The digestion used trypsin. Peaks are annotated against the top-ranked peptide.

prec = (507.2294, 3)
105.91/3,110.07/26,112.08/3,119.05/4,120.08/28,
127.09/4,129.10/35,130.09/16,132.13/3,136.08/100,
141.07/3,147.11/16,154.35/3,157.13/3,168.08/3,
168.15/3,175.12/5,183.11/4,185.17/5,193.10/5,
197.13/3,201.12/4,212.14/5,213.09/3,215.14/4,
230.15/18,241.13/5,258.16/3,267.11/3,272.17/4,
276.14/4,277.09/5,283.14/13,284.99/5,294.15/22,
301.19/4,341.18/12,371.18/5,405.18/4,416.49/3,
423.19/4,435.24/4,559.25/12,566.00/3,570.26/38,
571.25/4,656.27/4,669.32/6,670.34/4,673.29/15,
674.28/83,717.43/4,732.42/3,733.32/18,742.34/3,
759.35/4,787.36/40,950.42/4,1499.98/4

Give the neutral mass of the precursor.
1518.666 Da, from (m/z − 1.00728) × 3.

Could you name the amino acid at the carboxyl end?
Lysine [K].

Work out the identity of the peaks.
y1 = 147.11; y2 = 294.15; y3 = 423.19; y4 = 570.26; y5 = 733.32; b2 = 258.16; b5 = 559.25; b6 = 674.28; b7 = 787.36; b8 = 950.42; y1-H2O = 129.10; y1-NH3 = 130.09; y2-CH4SO = 230.15; y2-H2O = 276.14; y3-H2O = 405.18; y5-CH4SO = 669.32; b2-NH3 = 241.13; b6-H2O = 656.27; internal EM(+15.99) = 277.09; imm F = 120.08; imm Y = 136.08

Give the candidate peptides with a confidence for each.
* TREGN(+0.98)DLYFEM(+15.99)K - 98%